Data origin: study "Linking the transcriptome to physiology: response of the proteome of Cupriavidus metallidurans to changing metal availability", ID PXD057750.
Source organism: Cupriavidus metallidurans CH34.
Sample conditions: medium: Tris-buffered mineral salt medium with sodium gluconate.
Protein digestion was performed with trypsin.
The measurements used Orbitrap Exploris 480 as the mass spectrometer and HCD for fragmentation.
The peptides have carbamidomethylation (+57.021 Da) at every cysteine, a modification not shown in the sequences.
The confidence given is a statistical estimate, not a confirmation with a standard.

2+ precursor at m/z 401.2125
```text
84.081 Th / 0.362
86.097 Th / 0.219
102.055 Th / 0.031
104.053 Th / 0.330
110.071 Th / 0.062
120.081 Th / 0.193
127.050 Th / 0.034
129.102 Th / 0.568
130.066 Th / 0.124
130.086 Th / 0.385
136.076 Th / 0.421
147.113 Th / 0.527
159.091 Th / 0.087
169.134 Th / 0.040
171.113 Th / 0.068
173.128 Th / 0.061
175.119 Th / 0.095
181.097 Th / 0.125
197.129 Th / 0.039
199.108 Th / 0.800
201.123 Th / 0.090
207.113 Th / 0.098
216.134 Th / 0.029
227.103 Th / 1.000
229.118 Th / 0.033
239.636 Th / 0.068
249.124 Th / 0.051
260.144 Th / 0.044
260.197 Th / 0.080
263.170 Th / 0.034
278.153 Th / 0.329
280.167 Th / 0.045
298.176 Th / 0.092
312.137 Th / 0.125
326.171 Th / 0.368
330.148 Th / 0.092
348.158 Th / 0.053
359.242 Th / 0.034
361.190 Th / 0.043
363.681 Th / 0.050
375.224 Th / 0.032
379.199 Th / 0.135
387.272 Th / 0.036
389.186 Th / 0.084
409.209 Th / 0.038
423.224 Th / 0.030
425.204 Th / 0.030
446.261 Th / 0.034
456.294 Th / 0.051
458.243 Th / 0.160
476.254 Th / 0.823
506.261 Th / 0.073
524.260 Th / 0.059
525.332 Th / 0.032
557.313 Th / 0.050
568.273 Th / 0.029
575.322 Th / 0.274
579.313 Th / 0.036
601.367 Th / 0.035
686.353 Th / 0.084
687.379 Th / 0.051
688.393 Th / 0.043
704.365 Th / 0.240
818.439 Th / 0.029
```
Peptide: PEVPTMK (confident)
Mods: none
Elemental formula: C35H60N8O11S
Precursor error: +0.3 ppm
Backbone bonds with an ion: 6 of 6
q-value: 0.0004
Organism: Cupriavidus metallidurans
Termini: one end was not made by the enzyme
Stretches of unproven order: none
Peaks accounted for:
- Imm-K-NH3, 84.081
- Imm-E, 102.055
- Imm-M, 104.053
- y1-H2O, 129.102
- y1-NH3, 130.086
- y1, 147.113
- internal-VP-CO, 169.134
- internal-VP, 197.129
- a2, 199.108
- internal-EV-CO, 201.123
- b2, 227.103
- internal-EV, 229.118
- y2-H2O, 260.144
- y2, 278.153
- a3, 298.176
- internal-PTM-H2O, 312.137
- b3, 326.171
- internal-PTM, 330.148
- y3-H2O, 361.190
- y3, 379.199
- b4, 423.224
- y4-H2O, 458.243
- y4, 476.254
- b5-H2O, 506.261
- y5-H2O, 557.313
- y5, 575.322
- y6-H2O, 686.353
- y6, 704.365